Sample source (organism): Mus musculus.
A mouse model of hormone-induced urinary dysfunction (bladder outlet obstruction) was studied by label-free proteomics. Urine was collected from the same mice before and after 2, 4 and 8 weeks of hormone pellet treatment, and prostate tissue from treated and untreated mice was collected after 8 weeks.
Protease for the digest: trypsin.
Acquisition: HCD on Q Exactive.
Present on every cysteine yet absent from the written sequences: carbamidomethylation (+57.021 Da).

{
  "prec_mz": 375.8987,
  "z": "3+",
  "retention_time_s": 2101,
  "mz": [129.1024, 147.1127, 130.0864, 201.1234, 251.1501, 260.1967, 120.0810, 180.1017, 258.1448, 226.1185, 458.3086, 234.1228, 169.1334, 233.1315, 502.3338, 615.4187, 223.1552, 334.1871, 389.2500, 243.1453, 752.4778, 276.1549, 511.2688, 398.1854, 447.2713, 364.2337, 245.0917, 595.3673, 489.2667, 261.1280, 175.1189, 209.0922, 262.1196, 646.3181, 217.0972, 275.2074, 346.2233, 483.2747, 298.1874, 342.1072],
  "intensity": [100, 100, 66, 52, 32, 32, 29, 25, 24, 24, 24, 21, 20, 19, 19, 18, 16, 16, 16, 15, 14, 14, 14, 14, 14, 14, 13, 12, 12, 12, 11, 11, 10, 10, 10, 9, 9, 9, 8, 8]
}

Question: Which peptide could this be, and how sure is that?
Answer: IM[+15.9949]IHLINKK
Reliability: confident, 99%

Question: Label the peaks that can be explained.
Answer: y_1-18 (129.1024); y_1 (147.1127); y_1-17 (130.0864); a_2 (233.1315); y_4 (502.3338); y_5 (615.4187); y_3 (389.2500); y_6 (752.4778); b_4 (511.2688); internal-M[+15.9949]IH (398.1854); b_4-64 (447.2713); internal-IHL (364.2337); b_2 (261.1280); y_2 (275.2074); a_4 (483.2747)

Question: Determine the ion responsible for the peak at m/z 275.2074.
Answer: m/z 275.2074: y_2, the last 2 residues (KK), charge 1+.

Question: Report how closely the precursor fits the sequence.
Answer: The calculated value is m/z 375.8986, and the resulting error is +0.3 ppm.

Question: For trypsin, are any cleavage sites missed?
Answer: Cleavage was missed after K8, for a total of 1.